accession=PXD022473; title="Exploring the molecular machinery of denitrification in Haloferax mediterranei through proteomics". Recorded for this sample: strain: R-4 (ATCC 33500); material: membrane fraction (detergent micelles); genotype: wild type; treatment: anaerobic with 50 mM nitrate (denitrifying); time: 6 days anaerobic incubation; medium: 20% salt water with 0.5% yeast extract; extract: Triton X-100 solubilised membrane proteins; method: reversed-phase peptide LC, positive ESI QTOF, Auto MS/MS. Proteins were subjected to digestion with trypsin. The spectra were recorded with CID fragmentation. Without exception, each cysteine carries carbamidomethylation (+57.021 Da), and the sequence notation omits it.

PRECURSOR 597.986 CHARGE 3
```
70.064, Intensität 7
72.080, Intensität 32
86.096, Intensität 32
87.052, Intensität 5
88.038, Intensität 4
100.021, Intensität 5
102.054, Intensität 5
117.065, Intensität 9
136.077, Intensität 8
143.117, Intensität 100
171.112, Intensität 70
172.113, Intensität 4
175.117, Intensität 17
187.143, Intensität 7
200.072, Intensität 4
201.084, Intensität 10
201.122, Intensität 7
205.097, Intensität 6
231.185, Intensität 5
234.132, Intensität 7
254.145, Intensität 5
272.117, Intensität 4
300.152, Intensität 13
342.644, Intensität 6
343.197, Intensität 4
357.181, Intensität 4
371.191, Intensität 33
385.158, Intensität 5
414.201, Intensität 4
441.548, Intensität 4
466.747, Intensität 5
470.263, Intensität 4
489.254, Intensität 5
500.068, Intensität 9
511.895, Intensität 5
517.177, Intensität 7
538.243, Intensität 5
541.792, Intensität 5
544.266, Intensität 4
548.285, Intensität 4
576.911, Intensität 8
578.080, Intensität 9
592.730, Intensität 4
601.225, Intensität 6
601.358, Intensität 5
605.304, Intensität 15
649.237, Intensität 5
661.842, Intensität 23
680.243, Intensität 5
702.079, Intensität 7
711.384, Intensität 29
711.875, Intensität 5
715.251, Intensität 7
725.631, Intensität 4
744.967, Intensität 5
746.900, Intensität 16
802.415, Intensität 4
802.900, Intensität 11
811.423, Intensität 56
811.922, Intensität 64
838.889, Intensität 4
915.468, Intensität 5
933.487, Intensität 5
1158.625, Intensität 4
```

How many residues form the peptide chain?
A total of 15 residues.

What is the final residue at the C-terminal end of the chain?
Arginine, i.e. R.

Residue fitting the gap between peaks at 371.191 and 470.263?
Observed 99.072, residue mass 99.068, matched to valine (V).

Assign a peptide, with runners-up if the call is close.
AVEAVLNYPLEDFRR (99%)

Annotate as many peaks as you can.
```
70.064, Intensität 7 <imm(P)>
72.080, Intensität 32 <imm(V)>
86.096, Intensität 32 <imm(L/I)>
87.052, Intensität 5 <?>
88.038, Intensität 4 <imm(D)>
100.021, Intensität 5 <?>
102.054, Intensität 5 <imm(E)>
117.065, Intensität 9 <?>
136.077, Intensität 8 <imm(Y)>
143.117, Intensität 100 <a2>
171.112, Intensität 70 <b2>
172.113, Intensität 4 <b2 iso1>
175.117, Intensität 17 <y1>
187.143, Intensität 7 <?>
200.072, Intensität 4 <?>
201.084, Intensität 10 <?>
201.122, Intensität 7 <?>
205.097, Intensität 6 <?>
231.185, Intensität 5 <?>
234.132, Intensität 7 <?>
254.145, Intensität 5 <?>
272.117, Intensität 4 <?>
300.152, Intensität 13 <b3>
342.644, Intensität 6 <?>
343.197, Intensität 4 <a4>
357.181, Intensität 4 <?>
371.191, Intensität 33 <b4>
385.158, Intensität 5 <?>
414.201, Intensität 4 <?>
441.548, Intensität 4 <?>
466.747, Intensität 5 <y7++>
470.263, Intensität 4 <b5>
489.254, Intensität 5 <?>
500.068, Intensität 9 <?>
511.895, Intensität 5 <?>
517.177, Intensität 7 <?>
538.243, Intensität 5 <?>
541.792, Intensität 5 <?>
544.266, Intensität 4 <?>
548.285, Intensität 4 <y8++>
576.911, Intensität 8 <?>
578.080, Intensität 9 <?>
592.730, Intensität 4 <?>
601.225, Intensität 6 <?>
601.358, Intensität 5 <?>
605.304, Intensität 15 <y9++>
649.237, Intensität 5 <?>
661.842, Intensität 23 <y10++>
680.243, Intensität 5 <?>
702.079, Intensität 7 <?>
711.384, Intensität 29 <y11++>
711.875, Intensität 5 <?>
715.251, Intensität 7 <?>
725.631, Intensität 4 <?>
744.967, Intensität 5 <?>
746.900, Intensität 16 <y12++>
802.415, Intensität 4 <y13-H2O++>
802.900, Intensität 11 <y13-NH3++>
811.423, Intensität 56 <y13++>
811.922, Intensität 64 <y13++ iso1>
838.889, Intensität 4 <?>
915.468, Intensität 5 <y7-NH3>
933.487, Intensität 5 <?>
1158.625, Intensität 4 <?>
```

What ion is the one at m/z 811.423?
The peak at m/z 811.423 comes from y13++, that is, the last 13 residues (EAVLNYPLEDFRR), charge 2+.

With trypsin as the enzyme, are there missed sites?
It contains 1, located after R14.

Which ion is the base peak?
m/z 143.117 = a2; the first 2 residues (AV), charge 1+, minus CO.

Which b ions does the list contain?
b2, b3, b4 and b5.